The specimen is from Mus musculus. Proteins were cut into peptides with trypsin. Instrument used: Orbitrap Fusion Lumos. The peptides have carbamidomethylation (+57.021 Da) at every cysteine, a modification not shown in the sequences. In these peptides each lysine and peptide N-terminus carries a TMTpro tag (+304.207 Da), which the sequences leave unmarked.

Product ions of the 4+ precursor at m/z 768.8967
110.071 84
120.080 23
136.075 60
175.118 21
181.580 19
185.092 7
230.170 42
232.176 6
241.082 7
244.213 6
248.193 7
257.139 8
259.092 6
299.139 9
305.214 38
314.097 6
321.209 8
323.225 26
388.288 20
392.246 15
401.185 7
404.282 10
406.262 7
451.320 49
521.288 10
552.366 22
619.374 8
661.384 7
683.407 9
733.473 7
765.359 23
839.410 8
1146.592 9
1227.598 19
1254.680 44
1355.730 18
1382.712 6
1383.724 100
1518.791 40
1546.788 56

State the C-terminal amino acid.
K, lysine.

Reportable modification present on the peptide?
No.

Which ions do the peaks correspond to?
mz,ion
1383.724,b7
110.071,immonium H
136.075,immonium Y
1546.788,b8
451.320,y1
1254.680,b6
1518.791,a8
305.214,tag ion
765.359,b4
120.080,immonium F
552.366,y2
1355.730,a7
392.246,b1
521.288,b2
683.407,y3
619.374,int. GKE
241.082,int. EE-H2O
259.092,int. EE

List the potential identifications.
SEEDGKEYHFISTEEMTK
Conf.: 99%
Other candidates: none

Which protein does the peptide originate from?
55 kDa erythrocyte membrane protein (Mpp1, P70290), residues 324 to 341.

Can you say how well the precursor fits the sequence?
Against the calculated m/z of 768.8968, the error is -0.1 ppm.